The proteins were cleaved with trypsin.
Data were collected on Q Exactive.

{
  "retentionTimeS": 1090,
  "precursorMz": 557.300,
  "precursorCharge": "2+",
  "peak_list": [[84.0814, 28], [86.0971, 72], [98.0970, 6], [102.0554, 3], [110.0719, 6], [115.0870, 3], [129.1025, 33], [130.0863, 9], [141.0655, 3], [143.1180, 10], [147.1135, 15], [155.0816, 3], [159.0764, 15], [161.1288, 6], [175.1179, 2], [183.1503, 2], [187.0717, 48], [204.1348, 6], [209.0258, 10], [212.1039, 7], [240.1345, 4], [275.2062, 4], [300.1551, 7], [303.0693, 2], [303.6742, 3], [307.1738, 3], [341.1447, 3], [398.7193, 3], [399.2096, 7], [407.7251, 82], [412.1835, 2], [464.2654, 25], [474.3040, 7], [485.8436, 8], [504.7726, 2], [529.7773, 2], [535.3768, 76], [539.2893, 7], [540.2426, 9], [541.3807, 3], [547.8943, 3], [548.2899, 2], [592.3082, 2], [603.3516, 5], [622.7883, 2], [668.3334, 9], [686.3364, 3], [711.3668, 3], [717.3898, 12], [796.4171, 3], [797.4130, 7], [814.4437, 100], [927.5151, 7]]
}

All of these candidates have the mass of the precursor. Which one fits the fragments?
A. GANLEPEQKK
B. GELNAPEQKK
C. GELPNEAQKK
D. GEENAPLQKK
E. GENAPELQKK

Choice C, GELPNEAQKK. Matching b and y ions: 2 for A, 8 for B, 11 for C, 5 for D and 5 for E.

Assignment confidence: confident, 99%
Identified fragments:
ion	m/z
Imm-K-NH3	84.0814
Imm-L/I	86.0971
Imm-E	102.0554
y1-H2O	129.1025
y1-NH3	130.0863
y1	147.1135
a2	159.0764
b2	187.0717
internal PN	212.1039
y2	275.2062
b3	300.1551
internal PNE	341.1447
y7-H2O²⁺	398.7193
y7-NH3²⁺	399.2096
y7²⁺	407.7251
internal PNEA	412.1835
y8²⁺	464.2654
y4	474.3040
internal PNEAQ	540.2426
prec-H2O²⁺	548.2899
y5	603.3516
internal PNEAQK	668.3334
y6	717.3898
y7-NH3	797.4130
y7	814.4437
y8	927.5151